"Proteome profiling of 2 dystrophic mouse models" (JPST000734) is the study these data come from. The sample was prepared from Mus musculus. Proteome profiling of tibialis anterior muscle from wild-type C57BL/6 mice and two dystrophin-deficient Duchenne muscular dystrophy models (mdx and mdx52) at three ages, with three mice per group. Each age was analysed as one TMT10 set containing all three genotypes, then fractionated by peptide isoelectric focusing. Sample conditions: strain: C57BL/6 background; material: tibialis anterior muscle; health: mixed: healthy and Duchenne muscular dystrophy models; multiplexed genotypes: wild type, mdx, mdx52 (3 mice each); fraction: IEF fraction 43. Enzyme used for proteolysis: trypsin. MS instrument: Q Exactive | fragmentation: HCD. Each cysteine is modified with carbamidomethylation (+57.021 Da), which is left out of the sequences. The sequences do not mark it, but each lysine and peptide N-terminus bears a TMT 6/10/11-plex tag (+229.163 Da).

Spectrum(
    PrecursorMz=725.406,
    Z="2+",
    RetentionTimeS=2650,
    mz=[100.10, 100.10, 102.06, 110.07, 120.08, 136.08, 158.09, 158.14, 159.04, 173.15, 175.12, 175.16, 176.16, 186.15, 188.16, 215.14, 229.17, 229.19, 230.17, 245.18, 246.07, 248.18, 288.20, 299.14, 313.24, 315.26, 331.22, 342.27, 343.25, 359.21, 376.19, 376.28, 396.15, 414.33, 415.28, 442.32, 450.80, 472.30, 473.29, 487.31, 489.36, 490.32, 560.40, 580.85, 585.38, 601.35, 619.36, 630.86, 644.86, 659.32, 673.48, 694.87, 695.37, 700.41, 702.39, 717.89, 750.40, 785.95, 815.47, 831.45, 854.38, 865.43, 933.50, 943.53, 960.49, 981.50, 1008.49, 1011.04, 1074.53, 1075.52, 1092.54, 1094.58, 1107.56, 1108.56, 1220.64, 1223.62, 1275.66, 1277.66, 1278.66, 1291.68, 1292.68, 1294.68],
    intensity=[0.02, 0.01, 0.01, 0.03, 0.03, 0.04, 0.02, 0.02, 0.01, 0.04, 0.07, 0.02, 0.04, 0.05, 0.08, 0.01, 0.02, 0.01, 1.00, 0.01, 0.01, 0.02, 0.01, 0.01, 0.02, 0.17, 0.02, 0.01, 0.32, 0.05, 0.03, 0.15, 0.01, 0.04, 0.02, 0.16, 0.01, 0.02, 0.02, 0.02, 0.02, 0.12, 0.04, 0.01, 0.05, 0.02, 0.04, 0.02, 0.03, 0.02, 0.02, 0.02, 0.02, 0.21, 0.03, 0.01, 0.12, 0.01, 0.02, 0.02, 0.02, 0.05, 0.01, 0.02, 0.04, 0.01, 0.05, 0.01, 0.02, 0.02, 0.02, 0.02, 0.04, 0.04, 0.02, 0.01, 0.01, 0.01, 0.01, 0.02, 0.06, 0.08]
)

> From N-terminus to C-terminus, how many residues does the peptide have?
The peptide is 8 residues long.

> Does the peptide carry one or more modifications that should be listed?
Yes. To report: methylation on E3.

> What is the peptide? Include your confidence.
1. LVE(me)DMENK (fairly high)

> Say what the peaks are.
376.28: y1 | 490.32: y2 | 619.36: y3 | 750.40: y4 | 865.43: y5 | 1008.49: y6 | 1107.56: y7 | 343.25: b1 | 442.32: b2 | 585.38: b3 | 700.41: b4 | 831.45: b5 | 960.49: b6 | 1074.53: b7 | 473.29: y2-NH3 | 601.35: y3-H2O | 315.26: a1 | 414.33: a2 | 102.06: imm E | 230.17: intact tag | 1108.56: y7 isotope

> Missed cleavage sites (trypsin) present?
It has none.